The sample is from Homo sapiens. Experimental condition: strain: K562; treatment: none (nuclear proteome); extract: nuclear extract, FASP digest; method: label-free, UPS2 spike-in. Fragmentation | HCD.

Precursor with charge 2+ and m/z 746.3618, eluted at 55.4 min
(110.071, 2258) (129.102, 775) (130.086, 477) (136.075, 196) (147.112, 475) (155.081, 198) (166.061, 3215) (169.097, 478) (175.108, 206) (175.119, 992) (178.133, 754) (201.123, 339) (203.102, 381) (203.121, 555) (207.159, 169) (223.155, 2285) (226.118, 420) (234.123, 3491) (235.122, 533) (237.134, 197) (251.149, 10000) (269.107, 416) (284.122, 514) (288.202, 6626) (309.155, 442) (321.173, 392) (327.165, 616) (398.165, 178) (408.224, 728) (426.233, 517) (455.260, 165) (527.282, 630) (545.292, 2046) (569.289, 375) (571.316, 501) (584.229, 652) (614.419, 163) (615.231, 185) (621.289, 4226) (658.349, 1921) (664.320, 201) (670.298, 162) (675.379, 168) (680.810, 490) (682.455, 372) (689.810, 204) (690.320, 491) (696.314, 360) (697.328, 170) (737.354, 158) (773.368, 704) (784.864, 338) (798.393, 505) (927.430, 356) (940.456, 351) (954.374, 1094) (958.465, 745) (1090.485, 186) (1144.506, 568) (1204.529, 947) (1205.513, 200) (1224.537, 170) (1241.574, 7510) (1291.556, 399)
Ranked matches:
* LHPGENADSPADIR, probability 99%
Molecular formula: C62H98N20O23
Calculated monoisotopic mass: 1490.7114 Da
Precursor error: -1.6 ppm
Cleavages seen: 9 of 13
From protein: Transcription factor Sp3 (SP3, Q02447)
Protein positions: 536-549
Protein's organism: Homo sapiens
Residues whose order the peaks leave open: G4-E5, N6-A7, P10-D12
Fragment ions: 110.071 immonium H, 155.081 int PG, 169.097 int PA, 175.119 y(1), 223.155 a(2), 251.149 b(2), 284.122 int PGE, 288.202 y(2), 398.165 int PGEN, 571.316 y(5), 584.229 int PGENAD, 621.289 y(12)²⁺, 658.349 y(6), 680.810 y(13)-H2O²⁺, 689.810 y(13)²⁺, 737.354 prec-H2O²⁺, 773.368 y(7), 940.456 y(9)-H2O, 958.465 y(9), 1144.506 y(11), 1204.529 b(12), 1224.537 y(12)-NH3, 1241.574 y(12)